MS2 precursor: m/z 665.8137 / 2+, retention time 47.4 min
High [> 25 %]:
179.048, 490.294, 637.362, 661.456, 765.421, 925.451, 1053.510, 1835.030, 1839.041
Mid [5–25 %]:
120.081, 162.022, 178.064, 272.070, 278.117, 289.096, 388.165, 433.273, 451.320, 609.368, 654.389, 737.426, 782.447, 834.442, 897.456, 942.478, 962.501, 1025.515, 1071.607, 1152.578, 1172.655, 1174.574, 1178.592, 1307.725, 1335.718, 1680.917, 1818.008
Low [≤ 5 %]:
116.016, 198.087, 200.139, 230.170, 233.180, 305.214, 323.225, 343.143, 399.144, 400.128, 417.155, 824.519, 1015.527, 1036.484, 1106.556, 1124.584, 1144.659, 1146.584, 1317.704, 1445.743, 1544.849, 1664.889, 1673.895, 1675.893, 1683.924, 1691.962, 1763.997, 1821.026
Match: [+304.2071]-QGFQC[+57.0215]QVC[+57.0215], probability 0.99
Formula: C49[13C]7H88N14[15N]2O17S2
Calculated monoisotopic mass: 1329.6130 Da
Error: -0.1 ppm
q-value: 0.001
Peak labels: 765.421 is b4, 637.362 is b3, 179.048 is y1, 925.451 is b5, 1053.510 is b6, 490.294 is b2, 289.096 is internal QC[+57.0215], 278.117 is y2, 609.368 is a3, 433.273 is b1, 1152.578 is b7, 120.081 is F immonium, 1025.515 is a6, 737.426 is a4, 897.456 is a5, 388.165 is y3-H2O, 1124.584 is a7, 305.214 is intact tag, 1036.484 is b6-NH3, 417.155 is internal QC[+57.0215]Q

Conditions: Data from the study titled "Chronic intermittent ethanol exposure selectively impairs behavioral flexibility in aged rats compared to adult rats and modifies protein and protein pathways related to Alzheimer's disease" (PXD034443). Source organism: Rattus norvegicus. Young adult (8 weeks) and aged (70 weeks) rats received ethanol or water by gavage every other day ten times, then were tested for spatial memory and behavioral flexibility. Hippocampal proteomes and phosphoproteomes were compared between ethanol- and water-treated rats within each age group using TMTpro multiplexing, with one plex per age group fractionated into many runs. The sample: material: hippocampus; time: aged (70 weeks old at start); tmt mix: ethanol gavage and water gavage rats; fraction: 21. The digestion used trypsin. The measurements were made on Q Exactive HF.